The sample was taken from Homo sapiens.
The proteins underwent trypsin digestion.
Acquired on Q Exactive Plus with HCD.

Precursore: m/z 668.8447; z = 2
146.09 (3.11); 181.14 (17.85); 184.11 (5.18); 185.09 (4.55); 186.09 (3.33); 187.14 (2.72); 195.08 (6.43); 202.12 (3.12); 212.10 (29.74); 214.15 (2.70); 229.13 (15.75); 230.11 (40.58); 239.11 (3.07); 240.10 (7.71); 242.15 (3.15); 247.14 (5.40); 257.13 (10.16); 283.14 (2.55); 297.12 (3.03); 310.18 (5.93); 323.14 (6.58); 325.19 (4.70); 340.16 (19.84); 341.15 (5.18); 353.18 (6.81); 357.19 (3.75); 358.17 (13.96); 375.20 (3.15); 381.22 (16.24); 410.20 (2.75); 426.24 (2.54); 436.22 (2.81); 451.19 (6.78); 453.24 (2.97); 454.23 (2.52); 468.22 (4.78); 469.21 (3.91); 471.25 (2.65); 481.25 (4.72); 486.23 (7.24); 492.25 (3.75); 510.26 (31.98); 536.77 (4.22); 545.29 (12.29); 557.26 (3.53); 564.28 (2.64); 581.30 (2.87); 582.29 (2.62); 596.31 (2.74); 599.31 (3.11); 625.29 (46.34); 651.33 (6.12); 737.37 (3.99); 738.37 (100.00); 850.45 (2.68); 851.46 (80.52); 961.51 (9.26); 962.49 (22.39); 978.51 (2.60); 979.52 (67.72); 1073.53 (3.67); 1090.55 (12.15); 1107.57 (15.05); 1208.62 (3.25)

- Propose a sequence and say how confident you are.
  {"GATQQILDEAER(+6)": "99%"}

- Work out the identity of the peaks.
  738.37: y6
851.46: y7
979.52: y8
625.29: y5
230.11: b3
510.26: y4
212.10: b3-H2O
962.49: y8-NH3
340.16: b4-H2O
181.14: y1
381.22: y3
229.13: int QQ-CO
1107.57: y9
358.17: b4
545.29: y9-H2O^2
1090.55: y9-NH3
257.13: int QQ
961.51: y8-H2O
486.23: b5
310.18: y2
341.15: b4-NH3
468.22: b5-H2O
469.21: b5-NH3
492.25: y4-H2O
1208.62: y10
242.15: int QI
202.12: a3
599.31: b6
581.30: b6-H2O
596.31: y10-NH3^2
214.15: int QI-CO
471.25: int TQQI
582.29: b6-NH3
426.24: y7^2